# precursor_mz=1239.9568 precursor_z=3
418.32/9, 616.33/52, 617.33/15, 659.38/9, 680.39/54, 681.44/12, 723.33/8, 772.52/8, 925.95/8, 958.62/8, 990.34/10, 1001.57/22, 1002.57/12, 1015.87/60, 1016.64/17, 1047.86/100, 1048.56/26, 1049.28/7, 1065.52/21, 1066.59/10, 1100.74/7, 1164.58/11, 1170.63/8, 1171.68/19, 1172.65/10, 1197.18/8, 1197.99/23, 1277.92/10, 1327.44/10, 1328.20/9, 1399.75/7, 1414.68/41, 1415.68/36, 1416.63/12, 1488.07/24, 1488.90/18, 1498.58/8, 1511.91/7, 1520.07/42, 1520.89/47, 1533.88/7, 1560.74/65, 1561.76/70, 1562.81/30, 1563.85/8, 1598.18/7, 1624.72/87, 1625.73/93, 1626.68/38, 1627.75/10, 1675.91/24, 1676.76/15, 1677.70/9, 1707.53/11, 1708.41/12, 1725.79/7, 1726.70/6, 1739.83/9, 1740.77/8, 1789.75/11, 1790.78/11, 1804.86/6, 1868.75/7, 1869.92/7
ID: [iTRAQ8plex]-IM[Oxidation]DPYK[iTRAQ8plex]ASYGVEDPEYAVTQLAQTTM[Oxidation]R
Estimated probability: 0.90
Other contenders: none in contention
PTMs: an iTRAQ 8-plex tag on the N-terminus, oxidation on M2, an iTRAQ 8-plex tag on K6 and oxidation on M26; Chemical formula: C149[13C]14H257N39[15N]2O53S2; Precursor mass error: -1.1 ppm; Explained intensity: 44%; Backbone bonds with an ion: 10 of 26; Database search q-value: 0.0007; Protein match: Stomatin-like protein 2, mitochondrial (Stoml2, Q4FZT0); Observed mass: 3716.849 Da
Fragment assignments: 723.33: y(6), 1065.52: y(9), 1164.58: y(10), 1624.72: y(14), 1739.83: y(15), 1868.75: y(16), 1520.07: y(24)++, 418.32: b(1), 680.39: b(3), 990.34: b(12)++, 1047.86: b(13)++, 1277.92: b(17)++, 1327.44: b(18)++, 1498.58: b(21)++, 1533.88: b(22)++, 1598.18: b(23)++, 1048.56: y(9)-NH3, 1675.91: b(9)-H2O, 925.95: y(16)-H2O++ or b(11)++, 681.44: b(3) isotope, 1066.59: y(9) isotope, 1625.73: y(14) isotope, 1676.76: b(9)-H2O isotope, 1740.77: y(15) isotope, 1869.92: y(16) isotope

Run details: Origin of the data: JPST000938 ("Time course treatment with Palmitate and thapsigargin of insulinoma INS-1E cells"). The specimen is from Rattus rattus. Experimental condition: material: INS-1E insulinoma cells; strain: INS-1E. The protein sample was treated with trypsin for digestion. Setup: LTQ Orbitrap Velos, CID. MS2 resolution: low (0.5 m/z tolerance).